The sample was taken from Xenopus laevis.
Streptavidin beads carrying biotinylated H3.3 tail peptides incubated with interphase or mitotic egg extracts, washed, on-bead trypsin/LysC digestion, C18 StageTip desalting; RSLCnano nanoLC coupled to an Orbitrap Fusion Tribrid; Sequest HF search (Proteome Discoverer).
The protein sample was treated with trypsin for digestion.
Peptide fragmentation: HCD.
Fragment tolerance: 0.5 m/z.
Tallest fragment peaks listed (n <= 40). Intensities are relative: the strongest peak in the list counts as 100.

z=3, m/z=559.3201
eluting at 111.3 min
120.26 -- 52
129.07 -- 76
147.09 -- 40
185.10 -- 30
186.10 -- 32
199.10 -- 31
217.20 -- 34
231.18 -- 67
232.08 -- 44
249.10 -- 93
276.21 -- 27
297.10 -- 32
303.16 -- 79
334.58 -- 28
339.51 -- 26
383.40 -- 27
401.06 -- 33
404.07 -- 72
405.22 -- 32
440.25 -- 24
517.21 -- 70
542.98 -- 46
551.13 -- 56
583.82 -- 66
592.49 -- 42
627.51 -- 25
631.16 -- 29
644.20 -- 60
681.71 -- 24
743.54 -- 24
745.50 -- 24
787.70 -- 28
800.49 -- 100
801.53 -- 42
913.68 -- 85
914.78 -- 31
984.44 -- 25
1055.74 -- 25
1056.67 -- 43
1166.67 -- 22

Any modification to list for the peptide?
No, there is none to report.

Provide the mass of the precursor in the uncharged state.
The m/z less the proton mass (1.00728), all multiplied by 3, is 1674.938 Da.

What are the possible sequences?
EFLCQAALGLILKEK (prob. 99%)

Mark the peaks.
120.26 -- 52 imm. F
129.07 -- 76 y1-H2O
147.09 -- 40 y1
185.10 -- 30 ?
186.10 -- 32 ?
199.10 -- 31 ?
217.20 -- 34 ?
231.18 -- 67 ?
232.08 -- 44 ?
249.10 -- 93 a2
276.21 -- 27 y2
297.10 -- 32 ?
303.16 -- 79 ?
334.58 -- 28 ?
339.51 -- 26 ?
383.40 -- 27 ?
401.06 -- 33 y7^2
404.07 -- 72 y3
405.22 -- 32 ?
440.25 -- 24 ?
517.21 -- 70 y4
542.98 -- 46 ?
551.13 -- 56 ?
583.82 -- 66 ?
592.49 -- 42 y11^2
627.51 -- 25 ?
631.16 -- 29 ?
644.20 -- 60 y12^2
681.71 -- 24 ?
743.54 -- 24 y6
745.50 -- 24 ?
787.70 -- 28 ?
800.49 -- 100 y7
801.53 -- 42 y7+i
913.68 -- 85 y8
914.78 -- 31 y8+i
984.44 -- 25 y9
1055.74 -- 25 y10
1056.67 -- 43 ?
1166.67 -- 22 y11-NH3

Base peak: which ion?
The ion y7 gives the peak at m/z 800.49; it corresponds to the last 7 residues (GLILKEK), charge 1+.

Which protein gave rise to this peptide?
Methylcrotonoyl-CoA carboxylase subunit alpha, mitochondrial (mccc1.S, Q6GMB7), residues 500 to 514.

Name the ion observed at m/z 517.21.
The signal at m/z 517.21 corresponds to y4, namely the last 4 residues (LKEK), charge 1+.

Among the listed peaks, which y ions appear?
y1, y2, y3, y4, y6, y7, y8, y9, y10, y11 and y12.